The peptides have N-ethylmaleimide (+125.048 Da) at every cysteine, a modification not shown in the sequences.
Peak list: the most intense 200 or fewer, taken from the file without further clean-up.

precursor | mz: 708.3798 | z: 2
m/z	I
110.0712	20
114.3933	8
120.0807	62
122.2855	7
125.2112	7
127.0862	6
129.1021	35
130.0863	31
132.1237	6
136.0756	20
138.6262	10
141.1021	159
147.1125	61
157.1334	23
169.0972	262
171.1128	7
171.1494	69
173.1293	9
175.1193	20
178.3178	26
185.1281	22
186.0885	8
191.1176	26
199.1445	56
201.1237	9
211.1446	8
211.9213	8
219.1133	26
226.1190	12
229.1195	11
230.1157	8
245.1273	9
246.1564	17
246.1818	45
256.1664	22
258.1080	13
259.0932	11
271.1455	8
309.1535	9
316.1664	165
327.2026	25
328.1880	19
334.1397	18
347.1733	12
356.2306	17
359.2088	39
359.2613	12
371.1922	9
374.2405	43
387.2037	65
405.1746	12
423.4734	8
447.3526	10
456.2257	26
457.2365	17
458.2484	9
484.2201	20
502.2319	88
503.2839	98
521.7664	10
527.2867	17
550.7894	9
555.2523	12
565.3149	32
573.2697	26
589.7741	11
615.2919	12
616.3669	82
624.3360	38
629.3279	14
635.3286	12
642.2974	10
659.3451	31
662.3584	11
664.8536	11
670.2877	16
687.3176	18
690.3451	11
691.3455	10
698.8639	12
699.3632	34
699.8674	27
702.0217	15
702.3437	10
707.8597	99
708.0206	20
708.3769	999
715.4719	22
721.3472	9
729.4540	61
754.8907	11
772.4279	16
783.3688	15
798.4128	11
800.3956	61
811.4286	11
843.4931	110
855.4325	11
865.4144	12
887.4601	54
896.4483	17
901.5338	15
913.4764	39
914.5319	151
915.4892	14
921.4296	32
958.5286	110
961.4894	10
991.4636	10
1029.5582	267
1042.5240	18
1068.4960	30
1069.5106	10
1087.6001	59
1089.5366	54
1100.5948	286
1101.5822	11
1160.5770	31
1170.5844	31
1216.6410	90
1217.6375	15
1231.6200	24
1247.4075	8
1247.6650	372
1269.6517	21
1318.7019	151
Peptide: PAFADANLIEQVK, 99%
Modifications: none; Chemical formula: C64H102N16O20; Theoretical neutral mass: 1414.7456 Da; Matched intensity: 71%; Backbone bonds with an ion: 12 of 12; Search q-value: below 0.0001; Precursor neutral mass: 1414.745 Da
Peak labels: 120.08 immonium F, 129.10 y1-H2O, 130.09 y1-NH3, 141.10 a2, 147.11 y1, 169.10 b2, 186.09 internal-AN, 191.12 internal-AF-CO, 219.11 internal-AF, 230.12 internal-EQ-CO, 246.18 y2, 258.11 internal-EQ, 316.17 b3, 334.14 internal-FAD, 356.23 y3-H2O, 359.21 a4, 371.19 internal-IEQ, 374.24 y3, 387.20 b4, 405.17 internal-AFAD, 484.22 b5-H2O, 502.23 b5, 503.28 y4, 555.25 b6-H2O, 573.27 b6, 616.37 y5, 624.34 y11 2+, 670.29 b7-NH3, 687.32 b7, 708.38 precursor 2+, 729.45 y6, 783.37 b8-NH3, 800.40 b8, 843.49 y7, 896.45 b9-NH3, 913.48 b9, 914.53 y8, 1029.56 y9, 1042.52 b10, 1100.59 y10, 1170.58 b11, 1247.67 y11, 1269.65 b12, 1318.70 y12

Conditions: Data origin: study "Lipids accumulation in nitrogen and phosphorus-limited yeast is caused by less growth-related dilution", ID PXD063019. Species listed for the study: Yarrowia lipolytica and Rhodotorula toruloides. Sample conditions: strain: IFO0880; material: cells; method: label-free data-dependent acquisition, Orbitrap Fusion Lumos. Digestion enzyme: trypsin. Fragment ions were generated by HCD.